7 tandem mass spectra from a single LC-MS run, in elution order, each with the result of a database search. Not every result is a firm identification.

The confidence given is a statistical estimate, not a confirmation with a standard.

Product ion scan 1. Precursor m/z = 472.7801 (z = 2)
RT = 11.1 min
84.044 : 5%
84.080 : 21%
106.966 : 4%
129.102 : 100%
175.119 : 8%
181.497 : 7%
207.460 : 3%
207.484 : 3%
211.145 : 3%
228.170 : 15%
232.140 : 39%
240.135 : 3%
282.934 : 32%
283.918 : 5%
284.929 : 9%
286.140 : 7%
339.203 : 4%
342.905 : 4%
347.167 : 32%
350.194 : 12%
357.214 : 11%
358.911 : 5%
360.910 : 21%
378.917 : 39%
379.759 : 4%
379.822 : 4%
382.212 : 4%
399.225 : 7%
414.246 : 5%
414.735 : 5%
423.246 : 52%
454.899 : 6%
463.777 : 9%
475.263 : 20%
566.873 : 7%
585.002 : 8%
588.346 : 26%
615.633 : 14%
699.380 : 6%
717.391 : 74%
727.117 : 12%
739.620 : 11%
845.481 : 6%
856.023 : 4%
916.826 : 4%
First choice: VKELKN[Deamidated]GR
Confidence in the match: tentative
Also possible: VKEIKN[Deamidated]GR [tentative]
The I/L forms fit the peaks equally well.
Assignments for the leading candidate: E-H2O immonium (84.04) | K-NH3 immonium (84.08) | y(1) (175.12) | b(2)-NH3 (211.15) | b(2) (228.17) | y(2) (232.14) | b(3)-H2O (339.20) | y(3) (347.17) | y(6)-H2O++ (350.19) | b(3) (357.21) | y(7)-NH3++ (414.74) | y(7)++ (423.25) | parent-H2O++ (463.78) | y(4) (475.26) | y(5) (588.35) | y(6)-H2O (699.38) | y(6) (717.39) | y(7) (845.48)

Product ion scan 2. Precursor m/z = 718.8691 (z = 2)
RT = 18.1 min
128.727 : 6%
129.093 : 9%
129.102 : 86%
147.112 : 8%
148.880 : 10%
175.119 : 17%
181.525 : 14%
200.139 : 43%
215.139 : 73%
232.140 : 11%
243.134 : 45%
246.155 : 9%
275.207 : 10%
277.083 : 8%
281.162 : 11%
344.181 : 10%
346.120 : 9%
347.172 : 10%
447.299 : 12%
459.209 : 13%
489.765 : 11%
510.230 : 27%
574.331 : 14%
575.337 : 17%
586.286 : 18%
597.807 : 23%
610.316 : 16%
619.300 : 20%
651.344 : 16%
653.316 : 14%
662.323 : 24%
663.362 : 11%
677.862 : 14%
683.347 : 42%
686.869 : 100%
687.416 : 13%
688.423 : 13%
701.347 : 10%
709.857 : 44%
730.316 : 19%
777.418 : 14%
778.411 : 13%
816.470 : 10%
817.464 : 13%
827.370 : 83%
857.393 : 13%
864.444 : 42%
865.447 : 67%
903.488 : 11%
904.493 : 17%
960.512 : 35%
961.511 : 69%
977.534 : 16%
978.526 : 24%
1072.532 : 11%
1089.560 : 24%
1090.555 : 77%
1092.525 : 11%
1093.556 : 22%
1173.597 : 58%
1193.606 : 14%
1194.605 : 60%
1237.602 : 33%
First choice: LETDLSNTDTAKK as its M+1 isotope
Confidence in the match: confident
Bond coverage: 9 of 12; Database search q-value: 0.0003; Protein's organism: Pisum sativum; Order taken from the database: L1-E2, T8-D9, T10-A11
Assignments: y(1)-H2O (129.10) | y(1) (147.11) | a(2) (215.14) | b(2) (243.13) | y(2) (275.21) | b(3) (344.18) | y(4) (447.30) | b(4) (459.21) | y(12)-NH3++ (653.32) | y(6) (663.36) | parent-NH3++ (709.86) | y(7) (777.42) | b(8)-NH3 (857.39) | y(8) (864.44) | y(8) iso1 (865.45) | y(9)-NH3 (960.51) | y(9)-NH3 iso1 (961.51) | y(9) (977.53) | y(11) (1193.61) | y(11) iso1 (1194.61)

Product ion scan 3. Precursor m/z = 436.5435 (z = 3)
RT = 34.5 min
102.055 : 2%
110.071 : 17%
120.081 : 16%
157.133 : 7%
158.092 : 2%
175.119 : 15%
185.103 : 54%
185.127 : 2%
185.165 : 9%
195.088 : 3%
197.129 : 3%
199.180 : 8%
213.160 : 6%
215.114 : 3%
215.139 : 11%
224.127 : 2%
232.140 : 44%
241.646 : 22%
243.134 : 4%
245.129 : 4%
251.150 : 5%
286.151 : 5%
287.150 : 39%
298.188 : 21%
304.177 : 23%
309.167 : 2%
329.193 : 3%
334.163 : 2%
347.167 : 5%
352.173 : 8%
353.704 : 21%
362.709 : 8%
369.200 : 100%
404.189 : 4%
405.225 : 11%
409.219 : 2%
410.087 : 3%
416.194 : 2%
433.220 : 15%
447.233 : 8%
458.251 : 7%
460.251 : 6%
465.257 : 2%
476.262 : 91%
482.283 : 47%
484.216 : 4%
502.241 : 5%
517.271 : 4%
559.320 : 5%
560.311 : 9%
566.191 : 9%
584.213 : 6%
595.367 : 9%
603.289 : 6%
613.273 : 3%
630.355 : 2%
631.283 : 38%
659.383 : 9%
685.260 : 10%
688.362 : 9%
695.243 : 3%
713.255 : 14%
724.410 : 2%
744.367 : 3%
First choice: FREC[Trioxidation]ELIHGR
Confidence in the match: fairly confident
Error: -0.1 ppm; Bond coverage: 8 of 9; Order taken from the database: F1-R2
Assignments: E immonium (102.06) | H immonium (110.07) | F immonium (120.08) | y(1)-NH3 (158.09) | y(1) (175.12) | y(3)++ (185.10) | HG internal (195.09) | y(2)-NH3 (215.11) | EL-CO internal (215.14) | y(2) (232.14) | y(4)++ (241.65) | EL internal (243.13) | IH internal (251.15) | RE internal (286.15) | b(2)-NH3 (287.15) | y(5)++ (298.19) | b(2) (304.18) | y(3)-NH3 (352.17) | y(6)-H2O++ (353.70) | y(6)++ (362.71) | y(3) (369.20) | a(3) (405.23) | EC[Trioxidation]E internal (410.09) | b(3)-NH3 (416.19) | b(3) (433.22) | y(4)-NH3 (465.26) | y(4) (482.28) | REC[Trioxidation]E internal (566.19) | b(4) (584.21) | y(5) (595.37) | a(5) (685.26) | b(5)-H2O (695.24) | b(5) (713.26) | y(6) (724.41)

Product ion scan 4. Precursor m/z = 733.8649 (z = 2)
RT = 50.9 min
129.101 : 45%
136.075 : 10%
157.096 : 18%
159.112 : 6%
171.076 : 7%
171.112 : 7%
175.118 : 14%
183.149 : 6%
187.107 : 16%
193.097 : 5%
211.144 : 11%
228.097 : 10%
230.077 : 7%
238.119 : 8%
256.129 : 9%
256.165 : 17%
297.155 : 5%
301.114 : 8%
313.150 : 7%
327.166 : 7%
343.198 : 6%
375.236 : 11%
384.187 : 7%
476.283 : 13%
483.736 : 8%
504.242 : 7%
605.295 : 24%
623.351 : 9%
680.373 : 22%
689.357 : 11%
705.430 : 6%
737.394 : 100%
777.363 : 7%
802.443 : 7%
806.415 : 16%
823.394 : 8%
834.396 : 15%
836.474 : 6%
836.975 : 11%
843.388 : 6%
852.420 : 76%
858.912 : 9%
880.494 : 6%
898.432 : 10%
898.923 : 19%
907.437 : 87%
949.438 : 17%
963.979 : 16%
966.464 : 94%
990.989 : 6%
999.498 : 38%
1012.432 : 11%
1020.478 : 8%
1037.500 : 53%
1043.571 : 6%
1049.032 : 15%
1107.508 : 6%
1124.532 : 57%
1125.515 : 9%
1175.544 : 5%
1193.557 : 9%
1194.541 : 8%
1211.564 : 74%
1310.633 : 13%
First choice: GVVSSANN[Deamidated]GGFTSIR
Confidence in the match: confident
Error: -0.6 ppm; Bond coverage: 12 of 14; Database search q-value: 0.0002; Order taken from the database: G1-V2, S13-I14
Assignments: a(2) (129.10) | b(2) (157.10) | VS-CO internal (159.11) | y(1) (175.12) | VS internal (187.11) | NN[Deamidated] internal (230.08) | b(3) (256.17) | ANN[Deamidated] internal (301.11) | b(4) (343.20) | y(3) (375.24) | y(4) (476.28) | y(9)++ (483.74) | y(5) (623.35) | y(6) (680.37) | y(7) (737.39) | y(8) (852.42) | y(9)-NH3 (949.44) | y(9) (966.46) | y(10)-NH3 (1020.48) | y(10) (1037.50) | y(11)-NH3 (1107.51) | y(11) (1124.53) | y(12)-H2O (1193.56) | y(12)-NH3 (1194.54) | y(12) (1211.56) | y(13) (1310.63)

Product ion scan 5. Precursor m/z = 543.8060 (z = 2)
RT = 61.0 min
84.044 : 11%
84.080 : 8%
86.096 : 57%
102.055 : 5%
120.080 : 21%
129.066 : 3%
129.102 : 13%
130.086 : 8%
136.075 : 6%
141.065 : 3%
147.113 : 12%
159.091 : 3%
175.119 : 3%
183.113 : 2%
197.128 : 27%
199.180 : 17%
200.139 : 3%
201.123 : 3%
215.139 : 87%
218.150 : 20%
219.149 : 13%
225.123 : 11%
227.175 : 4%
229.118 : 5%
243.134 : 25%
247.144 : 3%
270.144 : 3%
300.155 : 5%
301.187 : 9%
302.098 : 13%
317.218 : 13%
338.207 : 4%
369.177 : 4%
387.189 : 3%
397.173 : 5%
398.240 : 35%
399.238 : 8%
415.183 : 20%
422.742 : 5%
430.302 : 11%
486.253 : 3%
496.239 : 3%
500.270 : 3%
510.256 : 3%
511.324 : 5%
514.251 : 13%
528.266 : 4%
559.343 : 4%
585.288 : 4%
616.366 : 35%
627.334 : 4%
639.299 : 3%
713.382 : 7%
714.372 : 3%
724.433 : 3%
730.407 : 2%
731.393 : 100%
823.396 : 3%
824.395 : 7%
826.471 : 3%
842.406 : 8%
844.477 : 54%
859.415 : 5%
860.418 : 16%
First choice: ELLN[Deamidated]GELVAK
Confidence in the match: confident
Error: +0.6 ppm; Bond coverage: 8 of 9; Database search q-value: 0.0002; Order taken from the database: E1-L2
Assignments: E-H2O immonium (84.04) | K-NH3 immonium (84.08) | L/I immonium (86.10) | a(1) (102.06) | y(1)-H2O (129.10) | y(1)-NH3 (130.09) | y(1) (147.11) | LL-CO internal (199.18) | y(2)-H2O (200.14) | y(2)-NH3 (201.12) | a(2) (215.14) | y(2) (218.15) | b(2)-H2O (225.12) | LL internal (227.18) | LN[Deamidated] internal (229.12) | b(2) (243.13) | GEL internal (300.16) | N[Deamidated]GE internal (302.10) | y(3) (317.22) | b(3)-H2O (338.21) | LN[Deamidated]GE internal (415.18) | y(8)++ (422.74) | y(4) (430.30) | a(5) (500.27) | b(5)-H2O (510.26) | b(5) (528.27) | y(5) (559.34) | y(6) (616.37) | b(6)-H2O (639.30) | y(7)-H2O (713.38) | y(7)-NH3 (714.37) | y(7) (731.39) | y(8)-H2O (826.47) | y(8) (844.48)

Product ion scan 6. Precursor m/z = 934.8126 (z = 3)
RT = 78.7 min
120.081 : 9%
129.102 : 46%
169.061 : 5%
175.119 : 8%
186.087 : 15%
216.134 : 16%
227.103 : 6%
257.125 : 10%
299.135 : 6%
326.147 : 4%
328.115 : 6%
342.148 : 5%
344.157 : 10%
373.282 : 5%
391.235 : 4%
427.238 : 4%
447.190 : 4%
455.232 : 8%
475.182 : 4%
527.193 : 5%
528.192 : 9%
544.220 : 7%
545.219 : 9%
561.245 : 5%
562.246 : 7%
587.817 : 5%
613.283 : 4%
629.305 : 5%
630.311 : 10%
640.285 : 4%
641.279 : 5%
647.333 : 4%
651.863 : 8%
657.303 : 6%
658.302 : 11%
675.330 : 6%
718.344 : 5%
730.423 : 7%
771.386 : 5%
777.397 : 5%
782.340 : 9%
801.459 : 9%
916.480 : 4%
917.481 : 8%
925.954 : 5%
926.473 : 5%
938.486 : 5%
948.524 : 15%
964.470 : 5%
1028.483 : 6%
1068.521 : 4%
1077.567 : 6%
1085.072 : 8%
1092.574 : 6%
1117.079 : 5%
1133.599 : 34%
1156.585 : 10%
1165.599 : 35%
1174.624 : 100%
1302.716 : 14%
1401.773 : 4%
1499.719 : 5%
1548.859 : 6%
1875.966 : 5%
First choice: ANASKPPM[Oxidation]LPDDFVKPEFATVNIQR as its M+1 isotope
Confidence in the match: confident
Bond coverage: 15 of 24; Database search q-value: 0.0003; Protein's organism: Pisum sativum; Order taken from the database: A1-N2, P7-L9, P10-D12, T20-Q24
Assignments: F immonium (120.08) | b(2)-NH3 (169.06) | y(1) (175.12) | b(2) (186.09) | SK internal (216.13) | PE internal (227.10) | b(3) (257.13) | b(4)-H2O (326.15) | PDD internal (328.12) | PPM[Oxidation] internal (342.15) | b(4) (344.16) | b(5)-NH3 (455.23) | PDDF internal (475.18) | y(10)++ (587.82) | y(11)++ (651.86) | y(6) (730.42) | y(7) (801.46) | b(9) (926.47) | y(16)++ (938.49) | y(8) (948.52) | y(9) (1077.57) | y(19)-CH4SO++ (1085.07) | y(19)++ (1117.08) | y(20)-CH4SO++ (1133.60) | y(20)-H2O++ (1156.59) | y(20)++ (1165.60) | y(10) (1174.62) | y(11) (1302.72) | y(12) (1401.77) | b(14) (1499.72) | y(13) (1548.86) | y(16) (1875.97)

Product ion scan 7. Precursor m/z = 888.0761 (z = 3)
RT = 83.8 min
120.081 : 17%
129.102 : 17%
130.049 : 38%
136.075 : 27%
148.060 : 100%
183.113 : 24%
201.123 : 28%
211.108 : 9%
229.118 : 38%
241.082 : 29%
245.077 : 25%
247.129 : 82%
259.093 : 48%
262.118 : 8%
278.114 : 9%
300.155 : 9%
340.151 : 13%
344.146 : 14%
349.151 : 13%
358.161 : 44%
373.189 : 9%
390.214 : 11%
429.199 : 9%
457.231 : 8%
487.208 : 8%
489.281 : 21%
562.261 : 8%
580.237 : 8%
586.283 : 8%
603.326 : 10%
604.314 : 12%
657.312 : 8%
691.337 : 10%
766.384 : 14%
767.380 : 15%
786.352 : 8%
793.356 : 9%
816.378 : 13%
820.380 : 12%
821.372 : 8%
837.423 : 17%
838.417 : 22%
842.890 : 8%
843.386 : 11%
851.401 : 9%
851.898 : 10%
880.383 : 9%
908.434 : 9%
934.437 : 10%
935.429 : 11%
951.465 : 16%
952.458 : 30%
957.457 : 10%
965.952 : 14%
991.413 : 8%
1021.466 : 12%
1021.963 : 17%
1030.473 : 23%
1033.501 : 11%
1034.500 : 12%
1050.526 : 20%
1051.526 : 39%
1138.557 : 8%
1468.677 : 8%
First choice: FNKVNYAN[Deamidated]VSTNNYALDEVEEVE
Confidence in the match: leaning
Also possible: FNKVN[Deamidated]YANVSTNNYALDEVEEVE [doubtful]
The site of the modification is ambiguous.
Protein's organism: Pisum sativum
Assignments for the leading candidate: F immonium (120.08) | y(1)-H2O (130.05) | Y immonium (136.08) | y(1) (148.06) | y(2)-H2O (229.12) | EE-H2O internal (241.08) | DE internal (245.08) | y(2) (247.13) | EE internal (259.09) | b(2) (262.12) | NY internal (278.11) | ALD internal (300.16) | DEV internal (344.15) | NYA internal (349.15) | y(3)-H2O (358.16) | b(3)-NH3 (373.19) | b(3) (390.21) | ALDE internal (429.20) | LDEV internal (457.23) | y(4)-H2O (487.21) | b(4) (489.28) | b(5) (603.33) | b(6) (766.38) | b(7) (837.42) | b(15)-NH3++ (842.89) | b(15)-NH3++ iso1 (843.39) | b(15)++ (851.40) | b(15)++ iso1 (851.90) | b(8)-H2O (934.44) | b(8)-NH3 (935.43) | b(8) (952.46) | b(18)-NH3++ (1021.47) | b(18)-NH3++ iso1 (1021.96) | b(9)-H2O (1033.50) | b(9)-NH3 (1034.50) | b(9) (1051.53) | b(10) (1138.56)

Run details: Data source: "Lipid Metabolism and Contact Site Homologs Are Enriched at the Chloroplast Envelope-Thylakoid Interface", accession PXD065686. The sample was taken from Lathyrus oleraceus. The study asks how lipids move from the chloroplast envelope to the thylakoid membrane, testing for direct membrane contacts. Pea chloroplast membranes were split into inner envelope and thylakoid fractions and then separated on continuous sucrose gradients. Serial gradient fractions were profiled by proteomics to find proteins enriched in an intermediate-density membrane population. Enzymatic digestion was performed using trypsin. Instrument: Orbitrap Eclipse.